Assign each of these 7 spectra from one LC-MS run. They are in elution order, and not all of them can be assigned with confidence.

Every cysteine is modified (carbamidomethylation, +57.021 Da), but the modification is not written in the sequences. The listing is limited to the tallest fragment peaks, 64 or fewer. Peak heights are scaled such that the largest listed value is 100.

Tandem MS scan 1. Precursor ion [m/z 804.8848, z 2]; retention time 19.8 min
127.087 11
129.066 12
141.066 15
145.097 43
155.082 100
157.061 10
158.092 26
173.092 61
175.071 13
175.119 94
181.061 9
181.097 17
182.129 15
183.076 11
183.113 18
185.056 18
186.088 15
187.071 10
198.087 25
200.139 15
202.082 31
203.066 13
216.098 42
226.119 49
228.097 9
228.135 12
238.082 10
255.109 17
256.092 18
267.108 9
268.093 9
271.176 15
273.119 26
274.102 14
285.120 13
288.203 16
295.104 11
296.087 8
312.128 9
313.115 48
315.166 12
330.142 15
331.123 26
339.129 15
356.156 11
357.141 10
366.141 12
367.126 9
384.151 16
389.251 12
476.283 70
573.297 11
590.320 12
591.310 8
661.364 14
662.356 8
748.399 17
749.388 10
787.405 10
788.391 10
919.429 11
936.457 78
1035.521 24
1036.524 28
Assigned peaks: y1 +R = 175.119; y2 +L = 288.203; y3 +T = 389.251; y4 +S = 476.283; y5 +N = 590.320; y6 +A = 661.364; y7 +S = 748.399; y9 +MG = 936.457; y10 +V = 1035.521; b2 +AT = 173.092; y1-17 = 158.092; y2-17 = 271.176; y5-17 = 573.297; y8-18 = 787.405; y8-17 = 788.391; y9-17 = 919.429; b2-18 = 155.082; b3-18 = 226.119; a2 = 145.097; int(N(+0.98)S-28) = 175.071; int(N(+0.98)S-18) = 185.056; int(AN) = 186.088; int(AN(+0.98)) = 187.071; int(SQ-18) = 198.087; int(QV-28) = 200.139; int(NS) = 202.082; int(N(+0.98)S) = 203.066; int(SQ) = 216.098; int(QV) = 228.135; int(SAN-18) = 255.109; int(AN(+0.98)S-18) = 256.092; int(SAN) = 273.119; int(AN(+0.98)S) = 274.102; int(N(+0.98)SQ-18) = 313.115; int(SQV) = 315.166; int(GSAN) = 330.142; int(N(+0.98)SQ) = 331.123; y10+i = 1036.524
Leading candidate: ATAN(+0.98)SQVMGSANSTLR, 0.85; or ATANSQ(+0.98)VMGSANSTLR, 0.10
The peaks do not settle the modification site.
Elemental formula: C63H109N21O26S
From protein: G-protein coupled receptor family C group 5 member C (GPRC5C, Q9NQ84)
Position in protein: 394-409
Order not shown by the fragments: A1-T2, A3-Q6, M8-G9

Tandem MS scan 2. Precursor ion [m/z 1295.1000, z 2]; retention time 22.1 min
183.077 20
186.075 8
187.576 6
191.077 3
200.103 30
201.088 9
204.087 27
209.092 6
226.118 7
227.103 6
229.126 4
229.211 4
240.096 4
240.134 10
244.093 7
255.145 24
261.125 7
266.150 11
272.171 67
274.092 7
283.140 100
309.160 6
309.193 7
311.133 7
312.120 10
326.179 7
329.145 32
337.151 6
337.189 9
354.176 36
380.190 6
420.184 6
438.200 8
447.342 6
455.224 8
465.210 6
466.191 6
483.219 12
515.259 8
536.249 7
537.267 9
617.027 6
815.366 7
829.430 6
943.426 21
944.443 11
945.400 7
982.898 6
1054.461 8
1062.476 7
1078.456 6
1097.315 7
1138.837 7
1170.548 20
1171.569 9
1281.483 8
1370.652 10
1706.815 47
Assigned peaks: y2 +PR = 272.171; y4 +NE = 515.259; y7 +GNE = 815.366; y9 +GA = 943.426; y11 +VQ = 1170.548; y17 = 1706.815; b2 +AQ = 200.103; b3 +E = 329.145; y2-17 = 255.145; y10-17 = 1054.461; b2-17 = 183.077; b3-18 = 311.133; b3-17 = 312.120; b6-18 = 536.249; int(EA) = 201.088; int(EP-18) = 209.092; int(APG) = 226.118; int(EP) = 227.103; int(PAA) = 240.134; int(NE) = 244.093; int(PPA) = 266.150; int(PGQ) = 283.140; int(PPAA) = 337.189; int(APGQ) = 354.176; int(PGQAE) = 483.219; int(PPAAAE) = 537.267
Leading candidate: AQEAPGQAEPPAAAEVQGAGNENEPR selected as M+1, 0.80; or AQEAPGQ(+0.98)AEPPAAAEVQGAGNENEPR, 0.05
The 1 Da shift has two readings: isotope or deamidation.
From protein: Na(+)/H(+) exchange regulatory cofactor NHE-RF1 (NHERF1, O14745)
Position in protein: 113-138

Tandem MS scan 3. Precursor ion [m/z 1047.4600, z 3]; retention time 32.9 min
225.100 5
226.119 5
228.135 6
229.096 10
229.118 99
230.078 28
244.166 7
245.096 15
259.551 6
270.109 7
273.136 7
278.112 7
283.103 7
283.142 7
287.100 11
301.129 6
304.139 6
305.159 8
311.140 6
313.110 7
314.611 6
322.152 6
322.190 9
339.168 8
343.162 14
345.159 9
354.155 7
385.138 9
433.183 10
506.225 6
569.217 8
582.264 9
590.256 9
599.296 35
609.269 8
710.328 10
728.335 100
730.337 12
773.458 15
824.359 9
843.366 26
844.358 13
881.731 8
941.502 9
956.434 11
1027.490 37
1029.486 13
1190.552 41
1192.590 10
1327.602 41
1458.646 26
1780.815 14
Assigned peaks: y2 +FR = 322.190; y4 +NY = 599.296; y5 +E = 728.335; y6 +D = 843.366; y7 +L = 956.434; y8 +A = 1027.490; y9 +Y = 1190.552; y10 +H = 1327.602; y11 +M = 1458.646; b2 +VE = 229.118; y2-17 = 305.159; y4-17 = 582.264; y5-18 = 710.328; int(SH) = 225.100; int(IGG) = 228.135; int(GGD) = 230.078; int(HY-28) = 273.136; int(NY) = 278.112; int(YF-28) = 283.142; int(GGDG) = 287.100; int(HY) = 301.129; int(PSH-18) = 304.139; int(YF) = 311.140; int(PSH) = 322.152; int(IGGD) = 343.162
Leading candidate: VEIGGDGQTTDGTEPSHMHYALDENYFR selected as M+1, 0.85; or VEIGGDGQ(+0.98)TTDGTEPSHMHYALDENYFR, 0.05
The 1 Da shift has two readings: isotope or deamidation.
Elemental formula: C134H195N37O49S
From protein: Galactocerebrosidase (GALC, P54803)
Position in protein: 100-127
Order not shown by the fragments: V1-E2, I3-H17, N25-Y26, F27-R28

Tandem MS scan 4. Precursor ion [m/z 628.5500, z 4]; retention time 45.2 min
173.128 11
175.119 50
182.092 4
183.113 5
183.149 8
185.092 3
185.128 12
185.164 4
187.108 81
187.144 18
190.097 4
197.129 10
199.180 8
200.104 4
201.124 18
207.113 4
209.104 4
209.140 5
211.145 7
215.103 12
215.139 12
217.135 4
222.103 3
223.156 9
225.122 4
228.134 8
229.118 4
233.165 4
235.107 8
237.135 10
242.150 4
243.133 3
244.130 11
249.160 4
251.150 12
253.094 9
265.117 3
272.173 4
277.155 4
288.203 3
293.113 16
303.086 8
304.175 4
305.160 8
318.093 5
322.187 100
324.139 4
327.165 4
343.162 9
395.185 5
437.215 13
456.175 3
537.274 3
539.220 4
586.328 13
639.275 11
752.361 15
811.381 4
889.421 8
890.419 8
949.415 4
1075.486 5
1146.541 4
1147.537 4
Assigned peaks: y1 +R = 175.119; y2 +F = 322.187; y3 +D = 437.215; y5 +SD = 639.275; y6 +L = 752.361; y7 +H = 889.421; y8 +W = 1075.486; y9 +A = 1146.541; b2 +DV = 215.103; b3 +Q = 343.162; b14(2+) = 811.381; y2-18 = 304.175; y2-17 = 305.160; y15-18(2+) = 890.419; a2 = 187.108; int(LS-28) = 173.128; int(LS-18) = 183.113; int(AL) = 185.128; int(QA) = 200.104; int(LS) = 201.124; int(HA) = 209.104; int(HL-28) = 223.156; int(VQ) = 228.134; int(HL) = 251.150; int(DH) = 253.094; int(SDD) = 318.093; int(AWH) = 395.185; y9+i = 1147.537
Leading candidate: DVQALWTNDHALAWHLSDDFR selected as M+1, 0.50; or DVQALWTN(+0.98)DHALAWHLSDDFR, 0.35
The 1 Da shift has two readings: isotope or deamidation.
From protein: Sushi domain-containing protein 2 (SUSD2, Q9UGT4)
Position in protein: 262-282

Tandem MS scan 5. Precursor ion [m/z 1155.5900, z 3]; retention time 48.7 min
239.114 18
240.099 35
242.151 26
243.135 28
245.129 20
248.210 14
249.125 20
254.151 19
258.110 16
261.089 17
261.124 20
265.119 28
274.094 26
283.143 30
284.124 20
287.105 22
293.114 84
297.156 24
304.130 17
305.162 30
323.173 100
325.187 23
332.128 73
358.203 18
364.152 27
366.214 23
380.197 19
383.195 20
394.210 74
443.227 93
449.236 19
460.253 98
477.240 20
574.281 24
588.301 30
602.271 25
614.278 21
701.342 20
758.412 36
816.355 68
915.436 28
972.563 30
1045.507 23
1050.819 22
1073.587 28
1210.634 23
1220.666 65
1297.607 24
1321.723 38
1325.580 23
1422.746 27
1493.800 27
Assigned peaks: y4 = 460.253; y5 +Q = 588.301; y7 +GL = 758.412; y9 +LT = 972.563; y10 +T = 1073.587; y11 +F = 1220.666; y12 +T = 1321.723; y13 +T = 1422.746; y14 +A = 1493.800; b2 +YE = 293.114; b3 +A = 364.152; b4 +L = 477.240; y4-17 = 443.227; a2 = 265.119; int(ALG) = 242.151; int(PQA) = 297.156; int(PPQ) = 323.173; int(PPQA) = 394.210; int(PGFHY) = 602.271; int(PGFHYV) = 701.342
Leading candidate: YEALGTPGFHYVDVVPPQATTFTLTGLQPSTR selected as M+1, 0.90
Elemental formula: C159H239N39O48
From protein: Nephrin (NPHS1, O60500)
Position in protein: 977-1008
Order not shown by the fragments: Y1-E2, G5-Q18, L24-T25, G26-L27, P29-R32

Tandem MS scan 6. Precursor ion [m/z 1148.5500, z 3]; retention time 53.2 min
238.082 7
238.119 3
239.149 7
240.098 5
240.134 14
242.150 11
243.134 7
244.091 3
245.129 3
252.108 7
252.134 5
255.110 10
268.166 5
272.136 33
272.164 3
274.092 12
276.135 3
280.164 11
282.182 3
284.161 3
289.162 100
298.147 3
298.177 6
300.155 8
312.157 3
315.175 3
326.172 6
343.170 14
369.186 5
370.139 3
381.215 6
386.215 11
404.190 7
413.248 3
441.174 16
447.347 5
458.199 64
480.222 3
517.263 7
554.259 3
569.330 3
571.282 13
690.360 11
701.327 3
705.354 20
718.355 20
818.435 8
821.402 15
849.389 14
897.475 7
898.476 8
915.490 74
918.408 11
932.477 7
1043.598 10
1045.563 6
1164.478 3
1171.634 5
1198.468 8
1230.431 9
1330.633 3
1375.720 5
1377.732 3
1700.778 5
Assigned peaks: y2 +NR = 289.162; y3 +D = 404.190; y4 +L = 517.263; y6 +ST = 705.354; y7 +I = 818.435; y8 +P = 915.490; y9 +K = 1043.598; y10 +Q = 1171.634; y12 +GF = 1375.720; y2-17 = 272.136; y8-18 = 897.475; y8-17 = 898.476; int(IQ) = 242.150; int(FQ) = 276.135; int(PIS-18) = 280.164; int(PIS) = 298.177; int(VEA) = 300.155
Leading candidate: (+43.01)-GEDLFMCMDIQLVEALCGFQKPISTLDNR, 0.90
Elemental formula: C147H235N39O48S4
From protein: DnaJ homolog subfamily A member 1 (DNAJA1, P31689)
Position in protein: 255-283
Order not shown by the fragments: G1-C17, G18-F19, S24-T25, N28-R29

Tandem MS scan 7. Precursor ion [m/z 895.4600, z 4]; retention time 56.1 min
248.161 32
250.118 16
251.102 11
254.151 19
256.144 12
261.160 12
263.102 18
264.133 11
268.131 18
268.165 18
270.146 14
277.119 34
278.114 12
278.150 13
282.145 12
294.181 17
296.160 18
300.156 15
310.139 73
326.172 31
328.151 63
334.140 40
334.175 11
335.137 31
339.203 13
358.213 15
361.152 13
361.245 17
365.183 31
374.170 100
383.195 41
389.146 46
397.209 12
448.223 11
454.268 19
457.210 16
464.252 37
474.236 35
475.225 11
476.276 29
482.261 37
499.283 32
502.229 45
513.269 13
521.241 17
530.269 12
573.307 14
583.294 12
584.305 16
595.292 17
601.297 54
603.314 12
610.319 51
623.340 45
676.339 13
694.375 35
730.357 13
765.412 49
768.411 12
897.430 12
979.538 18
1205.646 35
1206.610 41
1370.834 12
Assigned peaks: y2 +TK = 248.161; y3 +L = 361.245; y4 +D = 476.276; y5 +F = 623.340; y6 +A = 694.375; y7 +A = 765.412; y9 +TL = 979.538; y11 +PE = 1205.646; y11(2+) = 603.314; b4-17 = 389.146; b5-17 = 502.229; b6-17 = 601.297; int(PPT-18) = 278.150; int(PPT) = 296.160; int(TPE-18) = 310.139; int(VEP) = 326.172; int(TPE) = 328.151; int(AFD) = 334.140; int(YGL) = 334.175; int(NYG) = 335.137; int(IPF) = 358.213; int(PFE) = 374.170; int(PPTS) = 383.195; int(PPTSV) = 482.261; int(PTSVQ) = 513.269; int(PFEF) = 521.241; int(PIPFE) = 584.305; int(PPTSVQ) = 610.319
Leading candidate: ANYGLVEPIPFEFPPTSVQWTPETLAAFDLTK, 0.90
Elemental formula: C170H248N36O49
From protein: BRO1 domain-containing protein BROX (BROX, Q5VW32)
Position in protein: 346-377
Order not shown by the fragments: A1-T21, P22-E23, T24-L25, T31-K32

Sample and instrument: The sample analysed here came from Homo sapiens. The study asks whether protein cargo in exosomes stays ubiquitylated, by profiling the proteome and ubiquitylation sites of human urinary exosomes. Exosome proteins were fractionated and analysed as a total proteome. Ubiquitin-remnant peptides were enriched by immunoprecipitation to map ubiquitylation sites and linkage types. Recorded for this sample: material: urinary exosomes. Protein digestion was performed with trypsin. Precursor fragmentation: HCD.